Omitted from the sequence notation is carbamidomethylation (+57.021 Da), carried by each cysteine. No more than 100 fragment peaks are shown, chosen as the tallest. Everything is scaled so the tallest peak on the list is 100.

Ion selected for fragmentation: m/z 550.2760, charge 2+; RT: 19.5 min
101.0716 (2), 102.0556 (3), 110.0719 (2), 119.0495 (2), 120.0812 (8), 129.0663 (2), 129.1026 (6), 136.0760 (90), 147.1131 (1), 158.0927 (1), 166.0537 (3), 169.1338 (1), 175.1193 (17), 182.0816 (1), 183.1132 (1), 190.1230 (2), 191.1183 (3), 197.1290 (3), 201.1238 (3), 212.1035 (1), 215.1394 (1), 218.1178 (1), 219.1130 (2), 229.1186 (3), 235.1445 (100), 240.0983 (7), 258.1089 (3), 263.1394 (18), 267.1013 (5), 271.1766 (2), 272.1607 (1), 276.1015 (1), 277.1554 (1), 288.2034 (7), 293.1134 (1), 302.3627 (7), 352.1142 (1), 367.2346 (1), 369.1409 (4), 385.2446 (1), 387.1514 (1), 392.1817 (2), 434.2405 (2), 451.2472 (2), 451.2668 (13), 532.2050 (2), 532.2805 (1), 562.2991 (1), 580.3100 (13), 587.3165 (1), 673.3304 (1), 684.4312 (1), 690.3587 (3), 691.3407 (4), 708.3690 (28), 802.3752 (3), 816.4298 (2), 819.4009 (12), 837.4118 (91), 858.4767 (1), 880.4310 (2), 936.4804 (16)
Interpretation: YVEQEYLR
Chance of being right: 0.99
Alternatives: n/a
Chemical formula: C50H74N12O16
Theoretical neutral mass: 1098.5346 Da
Mass error: +2.6 ppm
Explained intensity: 86%
Backbone bonds with an ion: 7 of 7
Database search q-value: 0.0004
Measured neutral mass: 1098.537 Da
Identified fragments: imm(Q) (101.0716), imm(E) (102.0556), imm(Y) (136.0760), y1-NH3 (158.0927), y1 (175.1193), int VE-CO (201.1238), int VE (229.1186), a2 (235.1445), int EQ-H2O (240.0983), int EQ (258.1089), b2 (263.1394), y2-NH3 (271.1766), int YL (277.1554), y2 (288.2034), int EY (293.1134), int EQE-H2O (369.1409), int EQE (387.1514), b3 (392.1817), y3-NH3 (434.2405), y3 (451.2668), y4-H2O (562.2991), y4 (580.3100), y5-H2O (690.3587), y5-NH3 (691.3407), y5 (708.3690), y6-H2O (819.4009), y6 (837.4118), y7 (936.4804)

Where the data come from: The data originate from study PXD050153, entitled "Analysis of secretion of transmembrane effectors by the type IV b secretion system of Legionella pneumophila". Origin (species): Legionella pneumophila. The peptides result from digestion with trypsin. Run on Q Exactive, fragmented with HCD.